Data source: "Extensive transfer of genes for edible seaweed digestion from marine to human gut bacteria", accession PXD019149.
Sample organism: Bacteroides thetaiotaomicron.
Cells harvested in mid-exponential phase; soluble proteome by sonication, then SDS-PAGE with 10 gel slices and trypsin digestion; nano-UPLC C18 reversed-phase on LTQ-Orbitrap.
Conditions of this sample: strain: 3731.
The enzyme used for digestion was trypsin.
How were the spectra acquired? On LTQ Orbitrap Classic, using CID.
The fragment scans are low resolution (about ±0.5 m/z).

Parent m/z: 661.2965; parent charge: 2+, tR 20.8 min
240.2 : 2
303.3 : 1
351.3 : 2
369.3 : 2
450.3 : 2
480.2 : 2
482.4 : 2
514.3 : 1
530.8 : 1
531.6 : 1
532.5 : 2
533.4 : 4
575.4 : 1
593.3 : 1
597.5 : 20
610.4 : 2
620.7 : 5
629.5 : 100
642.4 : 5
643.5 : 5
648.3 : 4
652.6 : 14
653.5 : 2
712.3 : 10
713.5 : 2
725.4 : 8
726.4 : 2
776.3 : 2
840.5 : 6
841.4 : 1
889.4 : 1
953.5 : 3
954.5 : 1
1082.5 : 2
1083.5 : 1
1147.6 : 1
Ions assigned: y3 +M(ox)QR (450.3), y5 +DM(ox) (712.3), y6 +Q (840.5), y7 +L (953.5), b4 (482.4), b5 +Q (610.4), b6 +D (725.4), b9 +M(ox)M(ox)Q (1147.6), b3-H2O (351.3), y4 or y9-NH3(2+) (597.5), p-H2O(2+) (652.6), y5 M+1 (713.5), b6 M+1 (726.4), y6 M+1 (841.4), y7 M+1 (954.5)
Best hit: (pyro)-QKELQDM(ox)M(ox)QR
ID confidence: 0.99
Other candidates: -
Mods: cyclisation to pyroglutamate on the N-terminus, oxidation on M7 and oxidation on M8
Bond coverage: 6 of 9
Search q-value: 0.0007
Taxon: Bacteroides thetaiotaomicron
Measured neutral mass: 1320.578 Da
Residues whose order the peaks leave open: Q1-E3, M8-Q9